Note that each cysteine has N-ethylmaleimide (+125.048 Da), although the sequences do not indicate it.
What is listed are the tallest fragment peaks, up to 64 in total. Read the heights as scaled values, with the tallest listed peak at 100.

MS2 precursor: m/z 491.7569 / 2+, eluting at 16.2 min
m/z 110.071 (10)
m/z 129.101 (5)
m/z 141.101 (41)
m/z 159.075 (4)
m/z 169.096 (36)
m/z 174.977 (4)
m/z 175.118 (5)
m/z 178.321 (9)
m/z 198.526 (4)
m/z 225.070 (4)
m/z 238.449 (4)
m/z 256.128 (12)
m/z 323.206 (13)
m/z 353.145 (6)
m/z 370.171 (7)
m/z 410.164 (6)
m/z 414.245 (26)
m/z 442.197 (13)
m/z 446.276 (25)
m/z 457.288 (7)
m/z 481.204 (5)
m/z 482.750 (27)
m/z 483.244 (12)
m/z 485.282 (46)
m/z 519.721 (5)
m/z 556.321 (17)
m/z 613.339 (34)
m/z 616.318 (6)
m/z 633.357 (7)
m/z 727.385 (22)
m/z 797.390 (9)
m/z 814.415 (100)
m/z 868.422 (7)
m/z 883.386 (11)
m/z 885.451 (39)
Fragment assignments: 175.118 [y1 +R], 414.245 [y4 +PAA], 485.282 [y5 +A], 556.321 [y6 +A], 613.339 [y7 +G], 727.385 [y8 +N], 814.415 [y9 +S], 885.451 [y10 +A], 169.096 [b2 +PA], 256.128 [b3 +S], 370.171 [b4 +N], 797.390 [y9-17], 868.422 [y10-17], 353.145 [b4-17], 410.164 [b5-17], 481.204 [b6-17], 141.101 [a2], 482.750 [parent-18^2+], 483.244 [parent-17^2+], 159.075 [internal-AS]
Peptide matches:
1. PASNGAAPAAR (99%)
PTMs: none; Elemental formula: C40H67N15O14; Monoisotopic mass: 981.4992 Da; Bonds covered: 8 of 10; Measured neutral mass: 981.499 Da; Peptide ends: one end was not made by the enzyme

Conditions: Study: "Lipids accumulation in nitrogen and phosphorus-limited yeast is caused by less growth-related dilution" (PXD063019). Species listed for the study: Yarrowia lipolytica and Rhodotorula toruloides. Protease used: trypsin. The technique used to fragment the peptides was HCD.